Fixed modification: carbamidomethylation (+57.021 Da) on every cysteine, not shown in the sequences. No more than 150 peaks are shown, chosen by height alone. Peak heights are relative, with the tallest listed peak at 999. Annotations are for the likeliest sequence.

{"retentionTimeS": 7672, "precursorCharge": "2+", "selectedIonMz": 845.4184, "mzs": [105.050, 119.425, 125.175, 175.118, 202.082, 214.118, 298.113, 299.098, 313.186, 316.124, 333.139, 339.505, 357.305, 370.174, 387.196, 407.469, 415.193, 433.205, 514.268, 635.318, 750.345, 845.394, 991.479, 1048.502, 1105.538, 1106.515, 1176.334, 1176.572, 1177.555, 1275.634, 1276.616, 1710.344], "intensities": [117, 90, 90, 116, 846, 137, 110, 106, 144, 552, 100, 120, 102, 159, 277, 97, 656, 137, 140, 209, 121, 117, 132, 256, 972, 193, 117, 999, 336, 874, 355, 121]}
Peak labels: 175.12 y1; 635.32 y5; 750.35 y6; 991.48 y9; 1048.50 y10; 1105.54 y11; 1176.57 y12; 1275.63 y13; 202.08 b2; 316.12 b3; 415.19 b4; 514.27 b5; 298.11 b3-H2O; 299.10 b3-NH3; 387.20 a4; 214.12 int NV; 313.19 int NVV
Peptide matches:
  NSNVVAGGGAIDMELSR	very strong
PTMs: none
Formula: C68H116N22O26S
Theoretical neutral mass: 1688.8152 Da
Mass error: +4.2 ppm
Matched intensity: 75%
Bond coverage: 10 of 16
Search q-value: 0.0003
Neutral mass: 1688.822 Da
Order not shown by the fragments: N1-S2, G9-I11, M13-S16

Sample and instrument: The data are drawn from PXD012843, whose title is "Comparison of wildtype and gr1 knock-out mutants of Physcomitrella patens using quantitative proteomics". The analysed material came from Physcomitrium patens. Sample conditions: material: protonema; treatment: high light; time: 1 h; mixed genotypes: wild type background (plastid roGFP2 sensor line) and gr1 knockout. Digestion protease: trypsin. The fragmentation method was HCD, and the measurements were made on Q Exactive.